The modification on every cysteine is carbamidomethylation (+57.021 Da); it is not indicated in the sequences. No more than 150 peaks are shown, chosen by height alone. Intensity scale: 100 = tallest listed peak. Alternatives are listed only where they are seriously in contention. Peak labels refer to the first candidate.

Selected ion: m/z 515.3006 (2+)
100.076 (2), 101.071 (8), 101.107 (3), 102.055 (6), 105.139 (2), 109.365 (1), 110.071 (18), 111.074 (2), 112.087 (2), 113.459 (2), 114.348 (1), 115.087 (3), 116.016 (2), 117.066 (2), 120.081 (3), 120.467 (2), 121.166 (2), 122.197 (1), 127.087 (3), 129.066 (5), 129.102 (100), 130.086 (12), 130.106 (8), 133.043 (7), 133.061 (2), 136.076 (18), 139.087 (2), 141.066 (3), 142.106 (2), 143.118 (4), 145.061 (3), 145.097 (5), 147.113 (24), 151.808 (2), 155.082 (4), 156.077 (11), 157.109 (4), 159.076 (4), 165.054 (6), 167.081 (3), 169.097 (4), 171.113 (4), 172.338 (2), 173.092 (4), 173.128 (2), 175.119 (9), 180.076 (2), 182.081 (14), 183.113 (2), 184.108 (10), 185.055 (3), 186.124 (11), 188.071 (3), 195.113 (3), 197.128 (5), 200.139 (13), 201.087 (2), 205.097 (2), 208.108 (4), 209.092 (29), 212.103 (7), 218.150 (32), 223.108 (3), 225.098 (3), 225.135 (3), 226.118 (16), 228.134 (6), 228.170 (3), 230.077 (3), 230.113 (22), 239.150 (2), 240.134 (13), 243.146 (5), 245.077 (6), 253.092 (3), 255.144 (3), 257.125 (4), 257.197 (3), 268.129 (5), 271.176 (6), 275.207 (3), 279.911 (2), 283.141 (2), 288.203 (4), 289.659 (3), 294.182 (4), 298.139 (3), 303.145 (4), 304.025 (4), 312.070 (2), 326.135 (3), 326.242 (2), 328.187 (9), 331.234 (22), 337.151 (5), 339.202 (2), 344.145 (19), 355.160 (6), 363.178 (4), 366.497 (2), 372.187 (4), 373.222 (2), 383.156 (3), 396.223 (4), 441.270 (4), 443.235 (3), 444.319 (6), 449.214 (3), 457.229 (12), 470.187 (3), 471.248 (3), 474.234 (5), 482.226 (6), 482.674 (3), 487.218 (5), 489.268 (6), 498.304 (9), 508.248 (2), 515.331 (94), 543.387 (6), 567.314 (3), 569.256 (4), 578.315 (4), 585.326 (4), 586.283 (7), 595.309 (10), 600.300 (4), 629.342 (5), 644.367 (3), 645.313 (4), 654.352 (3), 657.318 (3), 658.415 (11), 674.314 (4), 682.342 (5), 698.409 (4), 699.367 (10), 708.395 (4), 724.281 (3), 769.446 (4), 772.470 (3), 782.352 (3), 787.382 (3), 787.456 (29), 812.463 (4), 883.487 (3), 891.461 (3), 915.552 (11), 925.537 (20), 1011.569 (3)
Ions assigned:
y1 +K	147.11
y2 +A	218.15
y3 +I	331.23
y4 +I	444.32
y5 +V	543.39
y6 +D	658.42
y7 +E	787.46
y8 +K	915.55
b2 +NK	243.15
b3 +E	372.19
b4 +D	487.22
b5 +V	586.28
b6 +I	699.37
b8 +IA	883.49
y1-H2O	129.10
y1-NH3	130.09
y2-H2O	200.14
y7-H2O	769.45
b2-H2O	225.14
b2-NH3	226.12
b3-NH3	355.16
b4-NH3	470.19
b5-NH3	569.26
b6-NH3	682.34
internal EDV-H2O	326.14
internal VII	326.24
internal DVI	328.19
internal EDV	344.15
internal DVII	441.27
internal EDVI	457.23
K immonium	101.11
E immonium	102.06
y1-H2O M+1	130.11
Possible sequences:
  NKEDVIIAK (confidence 99%)
PTMs: none | Calculated mass: 1028.5866 Da | Intensity explained: 39% | Cleavages seen: 8 of 8 | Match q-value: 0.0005 | Organism: Caenorhabditis elegans | Observed mass: 1028.587 Da

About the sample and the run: The biological material was derived from Caenorhabditis elegans. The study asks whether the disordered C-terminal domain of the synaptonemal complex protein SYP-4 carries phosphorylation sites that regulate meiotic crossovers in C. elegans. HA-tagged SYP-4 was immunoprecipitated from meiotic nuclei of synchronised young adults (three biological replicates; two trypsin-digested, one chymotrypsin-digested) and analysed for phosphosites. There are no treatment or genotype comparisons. Peptides were produced with chymotrypsin as the protease.